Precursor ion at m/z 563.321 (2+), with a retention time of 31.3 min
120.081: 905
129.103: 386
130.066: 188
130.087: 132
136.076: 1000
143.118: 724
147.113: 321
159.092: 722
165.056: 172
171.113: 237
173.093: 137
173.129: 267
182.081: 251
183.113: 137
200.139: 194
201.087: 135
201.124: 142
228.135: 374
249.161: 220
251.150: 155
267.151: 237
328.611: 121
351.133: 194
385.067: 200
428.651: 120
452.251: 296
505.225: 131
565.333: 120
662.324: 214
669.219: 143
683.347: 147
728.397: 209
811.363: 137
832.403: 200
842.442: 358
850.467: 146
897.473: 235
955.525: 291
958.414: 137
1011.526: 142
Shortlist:
- AVINYIGFTK (confidence 0.99)
Theoretical neutral mass: 1124.6230 Da
Matched intensity: 52%
Bond coverage: 6 of 9
Observed mass: 1124.627 Da
Peak assignments: Imm-F at 120.08, y1-H2O+ at 129.10, y1-NH3+ at 130.09, Imm-Y at 136.08, a2+ at 143.12, y1+ at 147.11, b2+ at 171.11, internal IN-CO at 200.14, internal IN at 228.14, y4+ at 452.25, y5+ at 565.33, y6+ at 728.40, y7+ at 842.44, y8+ at 955.53

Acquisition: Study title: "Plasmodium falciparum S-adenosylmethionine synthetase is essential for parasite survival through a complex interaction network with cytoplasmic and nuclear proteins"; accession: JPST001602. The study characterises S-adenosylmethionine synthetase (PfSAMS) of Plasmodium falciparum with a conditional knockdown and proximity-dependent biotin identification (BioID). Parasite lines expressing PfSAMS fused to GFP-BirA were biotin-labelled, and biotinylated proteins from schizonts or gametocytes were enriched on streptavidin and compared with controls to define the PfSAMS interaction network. Recorded for this sample: organism: Plasmodium falciparum; strain: NF54; extract: streptavidin pull-down of biotinylated proteins; method: nanoLC-MS/MS Orbitrap Exploris 480 DDA positive mode. The enzyme used for digestion was trypsin. Frag. method: HCD.